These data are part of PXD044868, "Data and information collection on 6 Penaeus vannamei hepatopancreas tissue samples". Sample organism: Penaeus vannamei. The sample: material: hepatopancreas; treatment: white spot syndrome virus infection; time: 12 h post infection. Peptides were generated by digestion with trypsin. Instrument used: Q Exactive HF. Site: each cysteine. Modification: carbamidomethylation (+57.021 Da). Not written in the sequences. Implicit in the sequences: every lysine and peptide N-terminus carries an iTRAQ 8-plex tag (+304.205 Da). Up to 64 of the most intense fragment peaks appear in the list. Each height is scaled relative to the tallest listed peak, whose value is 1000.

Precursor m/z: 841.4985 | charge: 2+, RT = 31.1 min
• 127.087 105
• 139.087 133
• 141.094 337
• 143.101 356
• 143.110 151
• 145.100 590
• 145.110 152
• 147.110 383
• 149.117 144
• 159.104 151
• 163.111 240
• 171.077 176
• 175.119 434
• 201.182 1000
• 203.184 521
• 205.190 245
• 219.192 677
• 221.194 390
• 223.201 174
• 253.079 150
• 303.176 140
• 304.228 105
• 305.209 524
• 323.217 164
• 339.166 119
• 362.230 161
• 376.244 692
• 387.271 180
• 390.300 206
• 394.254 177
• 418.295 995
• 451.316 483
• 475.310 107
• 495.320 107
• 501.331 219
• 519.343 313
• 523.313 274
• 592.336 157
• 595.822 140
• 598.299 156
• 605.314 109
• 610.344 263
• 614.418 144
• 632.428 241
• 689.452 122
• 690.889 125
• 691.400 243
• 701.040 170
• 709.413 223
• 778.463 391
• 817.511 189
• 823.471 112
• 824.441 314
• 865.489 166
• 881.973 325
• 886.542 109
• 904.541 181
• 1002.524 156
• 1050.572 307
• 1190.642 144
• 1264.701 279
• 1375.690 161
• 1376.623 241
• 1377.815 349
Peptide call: ITIGQSPTEK 0.99
Error: -2.8 ppm | Intensity explained: 26% | Cleavages seen: 7 of 9 | Precursor neutral mass: 1680.982 Da | Order taken from the database: P7-E9
Peaks accounted for: y1 at 451.32 | y4 at 778.46 | y5 at 865.49 | y7 at 1050.57 | y9 at 1264.70 | b1 at 418.30 | b2 at 519.34 | b3 at 632.43 | b4 at 689.45 | b5 at 817.51 | b6 at 904.54 | b2-H2O at 501.33 | b3-H2O at 614.42 | b6-H2O at 886.54 | a1 at 390.30